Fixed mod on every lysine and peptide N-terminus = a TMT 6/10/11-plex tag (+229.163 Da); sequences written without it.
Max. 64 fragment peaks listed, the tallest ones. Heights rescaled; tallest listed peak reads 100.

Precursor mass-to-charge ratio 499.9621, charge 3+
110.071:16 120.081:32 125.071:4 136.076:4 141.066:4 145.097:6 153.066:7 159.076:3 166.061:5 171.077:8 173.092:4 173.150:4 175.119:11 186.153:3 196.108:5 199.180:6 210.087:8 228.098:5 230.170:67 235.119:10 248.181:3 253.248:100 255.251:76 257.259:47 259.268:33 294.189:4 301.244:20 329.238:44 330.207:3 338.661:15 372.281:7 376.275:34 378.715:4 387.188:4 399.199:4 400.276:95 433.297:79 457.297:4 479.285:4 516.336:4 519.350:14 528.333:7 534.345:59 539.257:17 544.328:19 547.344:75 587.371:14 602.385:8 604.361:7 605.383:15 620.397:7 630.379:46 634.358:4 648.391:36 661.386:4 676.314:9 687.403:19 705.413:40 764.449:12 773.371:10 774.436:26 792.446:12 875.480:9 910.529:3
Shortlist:
  VAFTGSTATGK, very high, 99%
Modifications: only the fixed ones | Formula: C61[13C]8H114N14[15N]2O20 | Error: +2.7 ppm | Share of listed intensity explained: 62% | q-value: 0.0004 | Neutral mass: 1496.864 Da
Annotation:
* 376.275 = y1
* 433.297 = y2
* 534.345 = y3
* 605.383 = y4
* 329.238 = b1
* 400.276 = b2
* 547.344 = b3
* 648.391 = b4
* 705.413 = b5
* 792.446 = b6
* 516.336 = y3-H2O
* 587.371 = y4-H2O
* 294.189 = y4-H2O++
* 630.379 = b4-H2O
* 687.403 = b5-H2O
* 774.436 = b6-H2O
* 875.480 = b7-H2O
* 301.244 = a1
* 372.281 = a2
* 519.350 = a3
* 620.397 = a4
* 764.449 = a6
* 141.066 = internal-TG-H2O
* 145.097 = internal-TA-CO
* 159.076 = internal-TG
* 173.092 = internal-TA
* 120.081 = imm F
* 230.170 = whole tag

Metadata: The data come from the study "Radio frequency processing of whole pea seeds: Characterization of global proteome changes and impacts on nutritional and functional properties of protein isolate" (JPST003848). Source organism: Lathyrus oleraceus subsp. oleraceus. Sample conditions: material: seed protein isolate. Digestion enzyme: trypsin. Measured on Q Exactive.